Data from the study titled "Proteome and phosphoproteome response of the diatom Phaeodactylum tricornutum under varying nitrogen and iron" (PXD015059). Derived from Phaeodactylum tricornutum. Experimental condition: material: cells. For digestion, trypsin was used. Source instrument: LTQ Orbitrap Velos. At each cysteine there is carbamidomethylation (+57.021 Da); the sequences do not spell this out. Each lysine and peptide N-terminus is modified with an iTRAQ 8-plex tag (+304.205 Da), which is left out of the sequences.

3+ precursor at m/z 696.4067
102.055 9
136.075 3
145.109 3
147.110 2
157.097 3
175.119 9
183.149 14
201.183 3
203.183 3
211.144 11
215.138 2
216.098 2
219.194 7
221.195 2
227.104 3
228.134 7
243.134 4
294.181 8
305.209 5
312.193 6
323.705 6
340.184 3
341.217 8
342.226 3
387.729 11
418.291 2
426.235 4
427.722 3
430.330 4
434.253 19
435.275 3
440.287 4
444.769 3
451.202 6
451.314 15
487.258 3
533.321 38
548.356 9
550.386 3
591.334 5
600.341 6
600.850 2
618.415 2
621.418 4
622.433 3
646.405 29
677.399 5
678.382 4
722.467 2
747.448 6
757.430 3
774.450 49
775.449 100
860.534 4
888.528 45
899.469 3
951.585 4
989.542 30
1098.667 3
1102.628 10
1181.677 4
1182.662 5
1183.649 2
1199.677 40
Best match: EVIELPLTNPELFIR
Match confidence: high
Other possibilities: nothing close
Calculated monoisotopic mass: 2086.1981 Da
Precursor mass error: +0.1 ppm
Matched intensity: 80%
Bond coverage: 12 of 14
Taxon: Phaeodactylum tricornutum
Order taken from the database: T8-N9, F13-I14
Fragment assignments: imm. E at 102.055, y_1 at 175.119, int LP-28 at 183.149, int LP at 211.144, int LT at 215.138, int TN at 216.098, int PE at 227.104, int IE at 243.134, int PLT-18 at 294.181, int PLT at 312.193, int ELP at 340.184, y_6^2 at 387.729, int PLTN at 426.235, b_1 at 434.253, y_3 at 435.275, int PELF at 487.258, b_2 at 533.321, y_4 at 548.356, y_10-18^2 at 591.334, y_10^2 at 600.341, a_3 at 618.415, b_3 at 646.405, y_5 at 677.399, b_4-18 at 757.430, y_6 at 774.450, b_4 at 775.449, a_5 at 860.534, b_5 at 888.528, y_8 at 989.542, b_7 at 1098.667, y_9 at 1102.628, y_10-18 at 1181.677, y_10-17 at 1182.662, y_10 at 1199.677